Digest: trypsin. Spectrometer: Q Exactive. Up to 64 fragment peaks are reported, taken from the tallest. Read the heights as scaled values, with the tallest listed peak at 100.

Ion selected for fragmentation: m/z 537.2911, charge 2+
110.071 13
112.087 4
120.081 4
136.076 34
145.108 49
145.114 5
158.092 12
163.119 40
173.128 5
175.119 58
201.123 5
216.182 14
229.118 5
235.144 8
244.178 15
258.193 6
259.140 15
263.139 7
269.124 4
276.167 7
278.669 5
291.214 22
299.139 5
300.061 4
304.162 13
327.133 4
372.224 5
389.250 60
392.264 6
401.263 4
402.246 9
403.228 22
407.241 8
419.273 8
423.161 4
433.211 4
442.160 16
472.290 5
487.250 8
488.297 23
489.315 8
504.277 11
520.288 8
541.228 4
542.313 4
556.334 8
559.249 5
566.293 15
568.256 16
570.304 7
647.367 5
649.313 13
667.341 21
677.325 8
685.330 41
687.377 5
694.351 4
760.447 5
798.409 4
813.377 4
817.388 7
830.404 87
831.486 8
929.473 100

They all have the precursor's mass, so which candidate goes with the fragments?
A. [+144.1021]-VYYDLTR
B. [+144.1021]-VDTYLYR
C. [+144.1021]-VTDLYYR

Final answer: A, [+144.1021]-VYYDLTR. b and y ions with a match: 11 for A, 3 for B and 3 for C.

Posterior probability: 0.99
Ion assignments:
y6: 830.404
y3: 389.250
y1: 175.119
intact tag: 145.108
b4: 685.330
imm(Y): 136.076
y5: 667.341
YYD internal: 442.160
b1: 244.178
y2-NH3: 259.140
a1: 216.182
y1-NH3: 158.092
y4: 504.277
b2: 407.241
y4-NH3: 487.250
b3: 570.304
y2: 276.167
YY-CO internal: 299.139
DL-CO internal: 201.123
DL internal: 229.118
y3-NH3: 372.224
b5: 798.409
YY internal: 327.133
y6-NH3: 813.377
imm(R-NH3): 112.087
a3: 542.313